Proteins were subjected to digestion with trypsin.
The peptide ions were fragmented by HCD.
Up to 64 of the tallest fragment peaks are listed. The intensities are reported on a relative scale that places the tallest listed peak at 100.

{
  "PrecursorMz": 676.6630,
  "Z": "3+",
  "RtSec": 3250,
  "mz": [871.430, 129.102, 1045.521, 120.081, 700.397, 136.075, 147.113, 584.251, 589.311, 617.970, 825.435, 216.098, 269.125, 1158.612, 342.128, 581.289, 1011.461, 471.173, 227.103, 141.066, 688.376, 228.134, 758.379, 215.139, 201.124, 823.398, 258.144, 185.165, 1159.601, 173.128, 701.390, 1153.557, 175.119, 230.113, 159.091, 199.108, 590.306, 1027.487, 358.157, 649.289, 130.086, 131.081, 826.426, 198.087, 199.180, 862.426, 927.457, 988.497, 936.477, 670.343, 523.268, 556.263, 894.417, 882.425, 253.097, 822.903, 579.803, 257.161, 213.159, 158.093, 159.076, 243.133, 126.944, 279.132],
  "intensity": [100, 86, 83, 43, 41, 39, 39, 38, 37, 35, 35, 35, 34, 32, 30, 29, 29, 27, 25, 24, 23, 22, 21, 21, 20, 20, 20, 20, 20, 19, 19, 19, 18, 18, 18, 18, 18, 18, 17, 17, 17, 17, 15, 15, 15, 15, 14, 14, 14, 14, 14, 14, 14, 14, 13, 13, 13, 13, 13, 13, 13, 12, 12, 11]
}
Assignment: ASQPEDELIGYHVWQQK
Reliability: 0.99
Mass error: -3.8 ppm
Precursor neutral mass: 2026.967 Da
Stretches of unproven order: A1-S2, D6-L8, W14-Q16
Peak assignments: y1 147.113; y4 589.311; y5 688.376; y6 825.435; y7 988.497; y8 1045.521; y8^2 523.268; y9 1158.612; y9^2 579.803; y12^2 758.379; y13^2 822.903; y14^2 871.430; y14^3 581.289; b2 159.076; y1-18 129.102; y1-17 130.086; y2-18 257.161; y2-17 258.144; y14-18^2 862.426; b2-18 141.066; b3-18 269.125; a2 131.081; internal PED 342.128; internal PEDE 471.173; internal PEDEL 584.251; immonium Y 136.075; immonium W 159.091; y13^2 13C 823.398